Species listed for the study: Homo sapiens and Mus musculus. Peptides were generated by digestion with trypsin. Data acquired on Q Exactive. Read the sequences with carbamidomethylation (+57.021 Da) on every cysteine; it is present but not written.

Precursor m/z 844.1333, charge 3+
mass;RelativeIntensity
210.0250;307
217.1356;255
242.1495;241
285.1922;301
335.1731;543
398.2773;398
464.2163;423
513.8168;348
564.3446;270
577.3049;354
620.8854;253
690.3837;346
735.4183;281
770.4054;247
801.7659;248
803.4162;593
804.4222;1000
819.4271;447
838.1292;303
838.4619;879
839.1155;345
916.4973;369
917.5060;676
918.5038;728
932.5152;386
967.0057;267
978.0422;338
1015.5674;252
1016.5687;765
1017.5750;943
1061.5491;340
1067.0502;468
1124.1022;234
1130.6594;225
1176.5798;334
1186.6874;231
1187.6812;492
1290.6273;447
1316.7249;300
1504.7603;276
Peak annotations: 335.1731: y3 +GMK; 464.2163: y4 +E; 577.3049: y5 +I; 690.3837: y6 +I; 819.4271: y7 +E; 932.5152: y8 +L; 1061.5491: y9 +E; 1176.5798: y10 +D; 1290.6273: y11 +N; 1504.7603: y13 +TL; 967.0057: y17(2+); 1067.0502: y19(2+) +TV; 285.1922: b3 +KGV; 398.2773: b4 +I; 513.8168: b10(2+); 564.3446: b11(2+) +T; 620.8854: b12(2+) +L; 735.4183: b14(2+) +ND; 838.1292: precursor-H2O(3+); 838.4619: precursor-NH3(3+)
Sequence: KGVITVKDGKTLNDELEIIEGMK [0.99]
Precursor mass error: +2.2 ppm | Bonds covered: 14 of 22 | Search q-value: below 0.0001 | Neutral mass: 2529.378 Da